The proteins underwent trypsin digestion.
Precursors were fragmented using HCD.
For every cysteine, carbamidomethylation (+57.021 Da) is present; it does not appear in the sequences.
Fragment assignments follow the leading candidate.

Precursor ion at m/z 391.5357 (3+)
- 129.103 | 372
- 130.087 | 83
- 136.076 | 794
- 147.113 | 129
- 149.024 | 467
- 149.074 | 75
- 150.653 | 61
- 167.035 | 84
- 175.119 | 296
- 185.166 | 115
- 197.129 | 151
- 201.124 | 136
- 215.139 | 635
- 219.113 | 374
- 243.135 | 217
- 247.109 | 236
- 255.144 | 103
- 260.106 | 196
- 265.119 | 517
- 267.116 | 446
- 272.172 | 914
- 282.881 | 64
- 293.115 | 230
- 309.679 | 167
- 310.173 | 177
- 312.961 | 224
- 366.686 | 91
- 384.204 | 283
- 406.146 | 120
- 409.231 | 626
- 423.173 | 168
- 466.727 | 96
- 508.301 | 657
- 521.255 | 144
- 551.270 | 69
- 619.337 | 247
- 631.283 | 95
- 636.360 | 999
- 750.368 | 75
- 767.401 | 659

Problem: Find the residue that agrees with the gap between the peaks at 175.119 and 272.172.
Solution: Delta = 97.053; match: proline (P) (residue mass 97.053).

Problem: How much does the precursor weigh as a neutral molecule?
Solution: 1171.585 Da, the result of (m/z minus 1.00728) times 3.

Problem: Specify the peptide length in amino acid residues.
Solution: A total of 9 residues.

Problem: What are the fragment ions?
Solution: 175.119 -> y1, 272.172 -> y2, 409.231 -> y3, 508.301 -> y4, 636.360 -> y5, 767.401 -> y6, 384.204 -> y6++, 243.135 -> b2, 255.144 -> y2-NH3, 619.337 -> y5-NH3, 310.173 -> y5-NH3++, 750.368 -> y6-NH3, 521.255 -> y8-H2O++, 215.139 -> a2, 260.106 -> int. MQ, 265.119 -> int. EY-CO, 293.115 -> int. EY, 423.173 -> int. YMQ, 136.076 -> immonium Y

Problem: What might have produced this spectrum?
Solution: IEYMQVHPR
Assignment confidence: 0.99
Other possibilities: -

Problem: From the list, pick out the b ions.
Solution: b2.